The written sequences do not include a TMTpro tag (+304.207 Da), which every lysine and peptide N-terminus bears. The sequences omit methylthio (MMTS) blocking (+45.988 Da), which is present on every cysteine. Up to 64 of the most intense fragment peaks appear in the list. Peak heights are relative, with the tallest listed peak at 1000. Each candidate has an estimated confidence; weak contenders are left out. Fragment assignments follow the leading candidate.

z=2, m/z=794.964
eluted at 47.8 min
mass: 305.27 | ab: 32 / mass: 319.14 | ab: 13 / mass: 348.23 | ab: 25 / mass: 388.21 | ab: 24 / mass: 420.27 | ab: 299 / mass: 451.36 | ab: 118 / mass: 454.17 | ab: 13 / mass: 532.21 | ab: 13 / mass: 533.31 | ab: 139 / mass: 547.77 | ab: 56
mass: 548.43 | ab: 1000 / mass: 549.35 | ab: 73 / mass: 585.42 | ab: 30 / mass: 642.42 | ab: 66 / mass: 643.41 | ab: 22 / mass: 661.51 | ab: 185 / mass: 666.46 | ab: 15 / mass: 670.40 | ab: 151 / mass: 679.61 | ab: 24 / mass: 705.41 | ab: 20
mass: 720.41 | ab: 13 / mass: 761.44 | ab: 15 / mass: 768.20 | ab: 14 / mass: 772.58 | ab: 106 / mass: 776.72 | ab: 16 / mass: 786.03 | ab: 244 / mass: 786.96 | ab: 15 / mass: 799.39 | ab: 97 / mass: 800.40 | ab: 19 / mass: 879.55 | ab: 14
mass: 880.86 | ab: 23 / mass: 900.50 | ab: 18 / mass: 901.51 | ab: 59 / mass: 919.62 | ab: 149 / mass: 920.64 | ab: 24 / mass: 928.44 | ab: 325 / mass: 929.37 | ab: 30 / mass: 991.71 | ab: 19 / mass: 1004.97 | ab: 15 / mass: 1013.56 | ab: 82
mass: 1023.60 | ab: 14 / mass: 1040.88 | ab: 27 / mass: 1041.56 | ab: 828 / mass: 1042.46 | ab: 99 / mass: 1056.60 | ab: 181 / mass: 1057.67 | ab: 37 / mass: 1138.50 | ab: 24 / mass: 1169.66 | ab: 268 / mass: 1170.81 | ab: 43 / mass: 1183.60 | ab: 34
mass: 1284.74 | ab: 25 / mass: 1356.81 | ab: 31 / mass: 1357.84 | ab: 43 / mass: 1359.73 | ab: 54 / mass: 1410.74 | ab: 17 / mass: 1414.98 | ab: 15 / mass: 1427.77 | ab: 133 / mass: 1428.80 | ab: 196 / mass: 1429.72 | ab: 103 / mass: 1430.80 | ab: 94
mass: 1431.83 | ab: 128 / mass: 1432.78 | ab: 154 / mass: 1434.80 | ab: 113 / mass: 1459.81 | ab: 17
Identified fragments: y1 +K 451.36, y2 +P 548.43, y3 +L 661.51, y5 +EE 919.62, y6 +H 1056.60, y7 +I 1169.66, y7++ 585.42, b1 +D 420.27, b2 +I 533.31, b3 +H 670.40, b4 +E 799.39, b5 +E 928.44, b6 +L 1041.56, b7 +P 1138.50, y4-H2O 772.58, y5-H2O 901.51, b6-H2O 1023.60, a3 642.42, a6 1013.56, precursor-H2O++ 786.03, y2 M+1 549.35, b4 M+1 800.40, y5 M+1 920.64, b5 M+1 929.37, b6 M+1 1042.46, y6 M+1 1057.67, y7 M+1 1170.81
Proposed sequence: DIHEELPK
Estimated probability: 0.99
Modified residues: only the fixed ones
Formula: C59[13C]14H119N13[15N]4O21
Calculated monoisotopic mass: 1587.9118 Da
Matched intensity: 75%
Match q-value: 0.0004
Source protein: Guanine nucleotide-binding protein-like 3 (GNL3, Q9BVP2)
Location: 468-475
Species: Homo sapiens
Precursor neutral mass: 1587.913 Da

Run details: The sample under study is from Homo sapiens. Experimental condition: strain: neuroblastoma cell line expressing inducible ALK-BirA*; material: cells; extract: streptavidin pull-down of biotinylated proteins. The peptides result from digestion with trypsin. The instrument was Orbitrap Fusion Lumos, and the fragmentation method was CID. Fragment m/z values are accurate only to about 0.5.